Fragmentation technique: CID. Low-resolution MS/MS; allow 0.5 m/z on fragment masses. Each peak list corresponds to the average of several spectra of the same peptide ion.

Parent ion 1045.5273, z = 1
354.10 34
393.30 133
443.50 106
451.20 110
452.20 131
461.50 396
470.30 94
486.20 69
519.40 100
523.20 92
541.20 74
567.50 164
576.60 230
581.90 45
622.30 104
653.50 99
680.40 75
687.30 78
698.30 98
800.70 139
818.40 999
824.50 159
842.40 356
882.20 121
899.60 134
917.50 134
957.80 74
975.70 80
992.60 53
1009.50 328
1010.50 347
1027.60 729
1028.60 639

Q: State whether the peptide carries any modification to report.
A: None.

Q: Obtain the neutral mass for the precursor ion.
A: From (m/z − 1.00728) × 1 we get 1044.520 Da.

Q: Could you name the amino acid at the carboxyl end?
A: K, that is, lysine.

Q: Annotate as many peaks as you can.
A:
461.50 y5
818.40 y8
470.30 b4
698.30 b6
842.40 b8
899.60 b9
567.50 b5-H2O
680.40 b6-H2O
824.50 b8-H2O
1027.60 precursor-H2O

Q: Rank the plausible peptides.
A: VQNQDLGSGK
Confidence in the match: almost certain, 99%

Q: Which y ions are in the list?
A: y5 and y8.

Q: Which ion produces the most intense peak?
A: Ion y8 is the peak at m/z 818.40: the last 8 residues (NQDLGSGK), charge 1+.

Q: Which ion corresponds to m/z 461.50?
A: m/z 461.50 is labelled y5, which refers to the last 5 residues (LGSGK), charge 1+.

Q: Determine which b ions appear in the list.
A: b4, b6, b8 and b9.